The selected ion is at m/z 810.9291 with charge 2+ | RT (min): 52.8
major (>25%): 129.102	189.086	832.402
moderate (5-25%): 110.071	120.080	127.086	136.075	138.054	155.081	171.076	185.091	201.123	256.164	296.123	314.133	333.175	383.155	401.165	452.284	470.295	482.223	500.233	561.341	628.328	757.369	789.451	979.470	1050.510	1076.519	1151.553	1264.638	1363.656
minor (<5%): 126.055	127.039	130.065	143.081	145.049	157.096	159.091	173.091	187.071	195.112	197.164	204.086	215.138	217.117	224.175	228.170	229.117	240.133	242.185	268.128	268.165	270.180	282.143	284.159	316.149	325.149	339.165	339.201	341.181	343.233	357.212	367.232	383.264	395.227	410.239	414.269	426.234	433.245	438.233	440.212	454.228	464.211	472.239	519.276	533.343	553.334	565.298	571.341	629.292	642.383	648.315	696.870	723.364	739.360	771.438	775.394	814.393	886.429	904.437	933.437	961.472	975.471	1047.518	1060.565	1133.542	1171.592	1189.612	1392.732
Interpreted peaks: {"120.080": "imm(F)", "187.071": "y2-18", "201.123": "a2", "229.117": "b2", "296.123": "internal PSE-18", "314.133": "internal PSE", "316.149": "y3-17", "333.175": "y3", "339.201": "b3-18", "343.233": "internal KLT", "357.212": "b3", "395.227": "b7^2+", "401.165": "internal PSES", "414.269": "internal KLTA", "433.245": "internal LTAF", "452.284": "b4-18", "470.295": "b4", "500.233": "internal PSESV", "519.276": "y5", "553.334": "b5-18", "571.341": "b5", "628.328": "internal PSESVK", "642.383": "b6", "648.315": "y6", "696.870": "y13^2+", "771.438": "b7-18", "789.451": "b7", "814.393": "y8-18", "832.402": "y8", "979.470": "y9", "1050.510": "y10", "1133.542": "y11-18", "1151.553": "y11", "1171.592": "b11-18", "1189.612": "b11", "1264.638": "y12", "1392.732": "y13"}
Candidate: DIKLTAFPSESVKEG
Certainty: 99%
PTMs: none | Monoisotopic mass: 1619.8407 Da | Share of listed intensity explained: 39% | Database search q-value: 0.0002 | Protein: Vascular cell adhesion protein 1 (VCAM1, P19320) | Location: 602-616 | Taxon: Homo sapiens | Neutral mass: 1619.844 Da | Order taken from the database: D1-I2, P8-S9, K13-G15

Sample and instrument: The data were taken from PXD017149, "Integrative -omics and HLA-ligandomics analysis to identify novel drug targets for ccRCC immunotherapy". Source species: Homo sapiens. The sample: material: tumor tissue; clinical group: clear cell renal cell carcinoma; extract: HLA class II peptides (Tü39 and L243 immunoprecipitation). Undigested sample; no protease applied. Measured on LTQ Orbitrap (HCD).